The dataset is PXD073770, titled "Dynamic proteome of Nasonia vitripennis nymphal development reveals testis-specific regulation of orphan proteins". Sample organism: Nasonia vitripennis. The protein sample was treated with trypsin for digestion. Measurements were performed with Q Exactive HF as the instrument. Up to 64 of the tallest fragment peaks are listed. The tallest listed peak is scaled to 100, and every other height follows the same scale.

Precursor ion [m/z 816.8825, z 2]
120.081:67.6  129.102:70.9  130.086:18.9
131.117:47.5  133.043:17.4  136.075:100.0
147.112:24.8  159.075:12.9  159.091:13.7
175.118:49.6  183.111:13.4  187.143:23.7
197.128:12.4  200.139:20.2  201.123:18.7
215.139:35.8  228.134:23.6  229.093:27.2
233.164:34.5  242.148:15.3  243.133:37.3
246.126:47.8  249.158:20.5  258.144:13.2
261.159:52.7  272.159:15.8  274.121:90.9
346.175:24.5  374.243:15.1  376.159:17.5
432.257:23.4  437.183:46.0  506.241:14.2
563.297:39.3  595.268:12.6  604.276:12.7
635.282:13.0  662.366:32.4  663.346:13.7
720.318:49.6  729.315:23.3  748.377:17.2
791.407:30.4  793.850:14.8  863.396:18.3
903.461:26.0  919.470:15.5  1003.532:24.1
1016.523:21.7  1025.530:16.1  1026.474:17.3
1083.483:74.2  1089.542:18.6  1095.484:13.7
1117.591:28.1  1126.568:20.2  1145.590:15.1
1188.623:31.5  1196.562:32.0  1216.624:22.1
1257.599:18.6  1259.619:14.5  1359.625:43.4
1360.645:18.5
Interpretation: LC(+57.02)YIGYDIETEEK
ID confidence: high
Mods: carbamidomethylation on C2; Calculated monoisotopic mass: 1631.7389 Da; Precursor error: +7.1 ppm; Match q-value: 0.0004; Source protein: Actin-related protein 2 (100114960, A0A7M7IVT2); Location: 232-244; Neutral mass: 1631.750 Da; Residues the ladder does not order: L1-C2, G5-Y6, T10-E12
Peak annotations: 136.08 (Y immonium); 274.12 (b2); 1083.48 (y9); 129.10 (y1-H2O); 246.13 (a2); 437.18 (b3); 1359.63 (y11); 1196.56 (y10); 147.11 (y1); 130.09 (y1-NH3); 863.40 (y7); 133.04 (C(cam) immonium); 748.38 (y6); 506.24 (y4); 258.14 (y2-H2O); 635.28 (y5)